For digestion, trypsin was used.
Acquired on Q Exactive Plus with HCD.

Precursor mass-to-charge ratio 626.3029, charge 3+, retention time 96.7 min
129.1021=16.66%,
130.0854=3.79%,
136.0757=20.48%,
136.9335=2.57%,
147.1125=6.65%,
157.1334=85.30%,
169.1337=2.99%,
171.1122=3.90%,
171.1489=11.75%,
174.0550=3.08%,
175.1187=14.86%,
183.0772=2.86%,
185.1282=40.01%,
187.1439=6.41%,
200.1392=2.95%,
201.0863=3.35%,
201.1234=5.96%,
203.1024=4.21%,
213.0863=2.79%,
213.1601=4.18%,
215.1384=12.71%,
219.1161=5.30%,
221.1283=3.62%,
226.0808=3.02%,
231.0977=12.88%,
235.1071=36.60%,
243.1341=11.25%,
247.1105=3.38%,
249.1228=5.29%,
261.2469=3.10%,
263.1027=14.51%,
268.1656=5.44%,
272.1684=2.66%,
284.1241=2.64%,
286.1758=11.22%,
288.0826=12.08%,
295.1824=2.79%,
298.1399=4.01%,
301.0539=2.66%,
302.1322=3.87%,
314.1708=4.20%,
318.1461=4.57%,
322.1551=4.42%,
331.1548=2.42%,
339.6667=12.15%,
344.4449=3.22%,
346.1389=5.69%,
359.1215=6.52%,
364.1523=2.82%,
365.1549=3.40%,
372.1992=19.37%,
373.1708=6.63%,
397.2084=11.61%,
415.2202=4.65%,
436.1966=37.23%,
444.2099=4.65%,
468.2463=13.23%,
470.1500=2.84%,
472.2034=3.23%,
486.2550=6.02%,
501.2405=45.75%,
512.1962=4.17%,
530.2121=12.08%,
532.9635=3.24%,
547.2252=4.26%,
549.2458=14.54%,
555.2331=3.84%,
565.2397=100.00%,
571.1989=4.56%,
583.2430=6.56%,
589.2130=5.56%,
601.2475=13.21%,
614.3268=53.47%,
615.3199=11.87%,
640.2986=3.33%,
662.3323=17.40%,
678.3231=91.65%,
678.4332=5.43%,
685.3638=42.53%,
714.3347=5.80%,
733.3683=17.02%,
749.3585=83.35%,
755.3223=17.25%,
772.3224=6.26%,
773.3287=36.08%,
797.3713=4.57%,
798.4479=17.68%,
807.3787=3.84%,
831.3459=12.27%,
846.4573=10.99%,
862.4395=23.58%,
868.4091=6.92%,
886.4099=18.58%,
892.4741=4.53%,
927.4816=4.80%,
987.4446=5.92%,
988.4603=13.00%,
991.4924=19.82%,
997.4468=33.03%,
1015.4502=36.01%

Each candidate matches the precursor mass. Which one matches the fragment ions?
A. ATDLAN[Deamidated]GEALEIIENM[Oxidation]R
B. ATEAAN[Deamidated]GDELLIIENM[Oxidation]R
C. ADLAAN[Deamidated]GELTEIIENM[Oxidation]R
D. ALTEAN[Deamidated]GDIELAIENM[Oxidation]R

(D)
Matched b and y ions: 7 for A, 9 for B, 6 for C and 16 for D.

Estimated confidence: 0.95
Ions assigned: 565.2397 = y4; 678.3231 = y5; 157.1334 = a2; 749.3585 = y6; 614.3268 = y5-CH4SO; 501.2405 = y4-CH4SO; 685.3638 = y6-CH4SO; 185.1282 = b2; 436.1966 = y3; 773.3287 = b8; 1015.4502 = b10; 997.4468 = b10-H2O; 862.4395 = y7; 991.4924 = y8; 372.1992 = y3-CH4SO; 886.4099 = b9; 798.4479 = y7-CH4SO; 755.3223 = b8-H2O; 175.1187 = y1; 468.2463 = b5-H2O; 231.0977 = internal TE; 215.1384 = internal LT; 339.6667 = y5++; 288.0826 = internal N[Deamidated]GD; 397.2084 = b4-H2O; 243.1341 = internal IE; 286.1758 = b3; 868.4091 = b9-H2O; 359.1215 = internal AN[Deamidated]GD; 187.1439 = internal LT-CO; 486.2550 = b5; 268.1656 = b3-H2O; 415.2202 = b4; 322.1551 = y2; 547.2252 = y4-H2O; 203.1024 = internal TE-CO; 314.1708 = internal ELA; 302.1322 = internal TEA; 201.0863 = internal EA; 640.2986 = b7-H2O; 183.0772 = internal EA-H2O; 213.0863 = internal TE-H2O; 284.1241 = internal TEA-H2O; 331.1548 = y5-NH3++